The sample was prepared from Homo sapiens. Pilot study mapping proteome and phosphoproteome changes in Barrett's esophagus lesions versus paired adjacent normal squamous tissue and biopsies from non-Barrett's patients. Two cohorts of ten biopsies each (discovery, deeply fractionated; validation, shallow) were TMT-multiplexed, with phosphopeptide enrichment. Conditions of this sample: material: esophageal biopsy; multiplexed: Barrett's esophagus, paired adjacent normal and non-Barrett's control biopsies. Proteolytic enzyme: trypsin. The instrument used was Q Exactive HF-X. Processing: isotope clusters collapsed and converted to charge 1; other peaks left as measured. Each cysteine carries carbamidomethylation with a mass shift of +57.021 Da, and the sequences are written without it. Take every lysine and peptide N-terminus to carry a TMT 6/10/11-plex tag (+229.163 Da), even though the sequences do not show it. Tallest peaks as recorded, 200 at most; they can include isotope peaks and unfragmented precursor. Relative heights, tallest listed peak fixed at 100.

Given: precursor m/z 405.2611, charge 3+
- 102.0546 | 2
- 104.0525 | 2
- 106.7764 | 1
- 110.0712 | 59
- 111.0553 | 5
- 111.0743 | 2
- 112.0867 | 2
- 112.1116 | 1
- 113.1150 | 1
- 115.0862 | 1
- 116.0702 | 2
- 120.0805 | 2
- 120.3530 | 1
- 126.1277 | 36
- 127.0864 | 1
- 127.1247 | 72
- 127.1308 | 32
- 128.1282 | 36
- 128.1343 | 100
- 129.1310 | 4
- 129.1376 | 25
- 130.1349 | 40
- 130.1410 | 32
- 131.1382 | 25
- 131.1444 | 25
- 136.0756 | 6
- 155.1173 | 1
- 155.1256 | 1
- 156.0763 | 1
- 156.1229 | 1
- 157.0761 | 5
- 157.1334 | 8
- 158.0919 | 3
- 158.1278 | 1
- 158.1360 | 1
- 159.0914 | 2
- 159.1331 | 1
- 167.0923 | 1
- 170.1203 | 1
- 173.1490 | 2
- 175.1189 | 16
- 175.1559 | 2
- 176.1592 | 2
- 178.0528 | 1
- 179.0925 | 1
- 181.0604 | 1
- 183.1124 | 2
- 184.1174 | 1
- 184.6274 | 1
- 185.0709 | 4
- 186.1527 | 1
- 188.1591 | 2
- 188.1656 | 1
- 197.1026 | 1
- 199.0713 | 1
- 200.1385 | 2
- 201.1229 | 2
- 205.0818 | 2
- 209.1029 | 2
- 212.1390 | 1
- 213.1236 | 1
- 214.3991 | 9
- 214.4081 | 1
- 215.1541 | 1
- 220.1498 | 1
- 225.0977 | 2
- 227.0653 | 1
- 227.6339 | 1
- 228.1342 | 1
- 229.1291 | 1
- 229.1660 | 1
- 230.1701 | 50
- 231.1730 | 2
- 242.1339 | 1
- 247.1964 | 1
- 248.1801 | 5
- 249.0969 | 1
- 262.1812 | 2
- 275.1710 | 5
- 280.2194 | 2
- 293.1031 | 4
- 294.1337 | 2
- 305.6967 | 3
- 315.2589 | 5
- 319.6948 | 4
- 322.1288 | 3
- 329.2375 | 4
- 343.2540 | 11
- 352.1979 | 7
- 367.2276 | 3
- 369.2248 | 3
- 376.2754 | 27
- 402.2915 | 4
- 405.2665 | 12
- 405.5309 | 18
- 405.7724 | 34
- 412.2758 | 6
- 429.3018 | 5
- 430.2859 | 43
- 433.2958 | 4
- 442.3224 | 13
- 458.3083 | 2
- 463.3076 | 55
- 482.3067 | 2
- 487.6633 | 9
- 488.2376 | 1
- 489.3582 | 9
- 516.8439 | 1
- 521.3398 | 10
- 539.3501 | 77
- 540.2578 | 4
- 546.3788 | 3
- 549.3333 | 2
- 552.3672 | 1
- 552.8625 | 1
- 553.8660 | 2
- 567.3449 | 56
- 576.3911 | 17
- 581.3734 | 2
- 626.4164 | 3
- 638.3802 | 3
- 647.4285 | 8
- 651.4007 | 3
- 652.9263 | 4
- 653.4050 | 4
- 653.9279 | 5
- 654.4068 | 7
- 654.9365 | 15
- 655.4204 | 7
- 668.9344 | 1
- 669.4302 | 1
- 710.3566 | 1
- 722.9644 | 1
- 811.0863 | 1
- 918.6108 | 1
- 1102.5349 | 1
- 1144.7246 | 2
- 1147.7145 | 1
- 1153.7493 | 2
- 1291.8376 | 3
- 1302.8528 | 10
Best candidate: LSHAISK
Conf.: 0.98
Calculated mass: 1212.7596 Da
Error: +1.5 ppm
Backbone bonds with an ion: 6 of 6
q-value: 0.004
Protein: Dystrobrevin beta (DTNB, O60941)
Protein's organism: Homo sapiens
Neutral mass: 1212.761 Da
Assignments: 128.1343 is reporter | 539.3501 is a3 | 127.1247 is reporter | 110.0712 is imm. H | 567.3449 is b3 | 463.3076 is y2 | 230.1701 is cleaved tag | 430.2859 is b2 | 130.1349 is reporter | 126.1277 is reporter | 128.1282 is reporter | 130.1410 is reporter | 127.1308 is reporter | 376.2754 is y1 | 129.1376 is reporter | 131.1382 is reporter | 131.1444 is reporter | 576.3911 is y3 | 343.2540 is b1 | 647.4285 is y4 | 412.2758 is b2-18 | 275.1710 is b3-18^2 | 315.2589 is a1 | 402.2915 is a2 | 129.1310 is reporter | 319.6948 is b4^2 | 367.2276 is b5-18^2 | 638.3802 is b4 | 231.1730 is cleaved tag iso1 | 111.0743 is imm. H iso1 | 225.0977 is int(SH) | 201.1229 is int(IS) | 209.1029 is int(HA) | 183.1124 is int(IS-18) | 549.3333 is b3-18 | 197.1026 is int(SH-28)